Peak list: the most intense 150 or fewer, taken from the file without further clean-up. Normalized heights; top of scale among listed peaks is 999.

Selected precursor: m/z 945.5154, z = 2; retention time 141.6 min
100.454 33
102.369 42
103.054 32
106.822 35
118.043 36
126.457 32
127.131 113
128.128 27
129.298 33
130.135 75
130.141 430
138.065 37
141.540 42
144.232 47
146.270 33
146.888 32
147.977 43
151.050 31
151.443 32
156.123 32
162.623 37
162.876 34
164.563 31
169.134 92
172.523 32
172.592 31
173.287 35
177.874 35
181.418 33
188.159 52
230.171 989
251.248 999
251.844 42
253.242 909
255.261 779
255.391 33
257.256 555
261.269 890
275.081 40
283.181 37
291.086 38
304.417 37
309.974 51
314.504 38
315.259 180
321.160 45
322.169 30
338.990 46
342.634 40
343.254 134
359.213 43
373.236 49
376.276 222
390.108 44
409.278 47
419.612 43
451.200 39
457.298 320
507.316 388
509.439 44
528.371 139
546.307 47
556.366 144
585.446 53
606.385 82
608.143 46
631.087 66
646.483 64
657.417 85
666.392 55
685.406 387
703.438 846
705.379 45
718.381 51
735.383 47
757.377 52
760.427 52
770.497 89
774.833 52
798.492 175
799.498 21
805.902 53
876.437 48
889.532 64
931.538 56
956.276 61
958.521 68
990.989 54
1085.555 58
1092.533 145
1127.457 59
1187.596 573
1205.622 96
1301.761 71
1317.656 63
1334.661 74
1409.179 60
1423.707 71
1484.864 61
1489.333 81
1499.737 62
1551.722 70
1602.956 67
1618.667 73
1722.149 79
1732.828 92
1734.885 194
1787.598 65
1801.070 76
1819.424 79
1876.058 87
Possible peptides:
#1 (tmt)-INVELC(cam)NDPVMK(tmt): 99%
Mods: a TMT 6/10/11-plex tag on the N-terminus, carbamidomethylation on C6 and a TMT 6/10/11-plex tag on K12
Calculated mass: 1889.0156 Da
Error: +0.3 ppm
Share of listed intensity explained: 41%
Bonds covered: 10 of 11
From protein: Tektin (MGAL_10B037938, A0A8B6HQ37)
Protein positions: 401-412
Taxon: Mytilus galloprovincialis
Neutral mass: 1889.016 Da
Ion assignments:
ion	m/z
reporter	127.13
reporter	128.13
reporter	130.14
reporter	130.14
whole tag	230.17
a1	315.26
b1	343.25
y1	376.28
int. C(cam)ND	390.11
b2	457.30
y2	507.32
a3	528.37
b3	556.37
y3	606.39
a4	657.42
b4	685.41
y4	703.44
a5	770.50
b5	798.49
b5+i	799.50
b6	958.52
y7	1092.53
b8	1187.60
y8	1205.62
y9	1334.66

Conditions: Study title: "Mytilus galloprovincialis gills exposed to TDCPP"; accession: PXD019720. Sample organism: Mytilus galloprovincialis. The sample: run type: fraction series; material: gills; mixed conditions: control, solvent control (acetone) and TDCPP 10 µg/L at 7 and 28 days; extract: high pH reversed-phase peptide fraction; fraction: fraction 4. Proteins were digested with trypsin. Recorded on LTQ Orbitrap Elite.